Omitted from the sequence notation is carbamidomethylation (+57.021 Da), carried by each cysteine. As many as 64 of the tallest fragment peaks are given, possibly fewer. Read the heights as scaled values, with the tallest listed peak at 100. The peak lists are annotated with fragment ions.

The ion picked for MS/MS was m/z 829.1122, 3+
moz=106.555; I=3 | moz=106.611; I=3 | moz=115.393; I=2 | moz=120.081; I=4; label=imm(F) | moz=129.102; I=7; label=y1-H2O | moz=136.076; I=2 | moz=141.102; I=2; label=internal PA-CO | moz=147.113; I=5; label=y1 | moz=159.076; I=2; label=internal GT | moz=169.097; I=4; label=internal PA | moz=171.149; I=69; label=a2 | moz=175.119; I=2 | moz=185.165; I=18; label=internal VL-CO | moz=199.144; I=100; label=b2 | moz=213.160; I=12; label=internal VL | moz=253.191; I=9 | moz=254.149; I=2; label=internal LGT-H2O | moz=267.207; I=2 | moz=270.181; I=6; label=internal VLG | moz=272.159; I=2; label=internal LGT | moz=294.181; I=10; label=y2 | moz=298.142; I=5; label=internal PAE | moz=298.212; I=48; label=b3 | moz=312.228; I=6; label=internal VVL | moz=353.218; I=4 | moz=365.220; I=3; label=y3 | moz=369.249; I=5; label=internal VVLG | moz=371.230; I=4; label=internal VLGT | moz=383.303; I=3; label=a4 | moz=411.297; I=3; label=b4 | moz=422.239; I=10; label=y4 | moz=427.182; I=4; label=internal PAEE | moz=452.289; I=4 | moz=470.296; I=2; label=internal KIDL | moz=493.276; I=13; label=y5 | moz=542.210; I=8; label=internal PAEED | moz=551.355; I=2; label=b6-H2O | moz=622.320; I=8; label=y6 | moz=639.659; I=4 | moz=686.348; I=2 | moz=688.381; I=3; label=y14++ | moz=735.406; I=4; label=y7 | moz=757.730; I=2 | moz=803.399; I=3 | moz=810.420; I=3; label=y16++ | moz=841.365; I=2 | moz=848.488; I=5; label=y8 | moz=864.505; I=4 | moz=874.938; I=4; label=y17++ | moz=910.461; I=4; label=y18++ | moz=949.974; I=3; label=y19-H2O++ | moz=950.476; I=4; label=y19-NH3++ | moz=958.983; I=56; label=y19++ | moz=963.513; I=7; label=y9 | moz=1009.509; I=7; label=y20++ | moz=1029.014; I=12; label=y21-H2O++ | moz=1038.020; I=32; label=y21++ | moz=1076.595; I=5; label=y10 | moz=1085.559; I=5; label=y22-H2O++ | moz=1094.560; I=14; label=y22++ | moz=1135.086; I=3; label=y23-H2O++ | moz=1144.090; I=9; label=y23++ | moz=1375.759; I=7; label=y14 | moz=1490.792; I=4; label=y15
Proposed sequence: VVVLGTPAEEDGGGKIDLIEAGAFK (confidence 99%)
Modifications: none; Chemical formula: C111H181N27O37; Precursor error: +1.4 ppm; Precursor neutral mass: 2484.315 Da; Residues the ladder does not order: G12-K15

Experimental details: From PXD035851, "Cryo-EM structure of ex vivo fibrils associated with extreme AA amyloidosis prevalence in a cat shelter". Organism: Felis catus. AA amyloid fibrils were extracted post-mortem from the kidney of a domestic short hair cat that died of renal failure in a shelter with high AA amyloidosis prevalence. The fibril extract was analysed by cryo-EM for structure and by LC-MS/MS to identify the fibril protein (serum amyloid A). There is a single proteomics run and no comparison groups. Recorded for this sample: strain: domestic short hair; material: kidney; health: AA amyloidosis with renal failure; setting: animal shelter. The proteins had been digested by trypsin. Tandem mass spectra were obtained on Q Exactive by means of HCD fragmentation.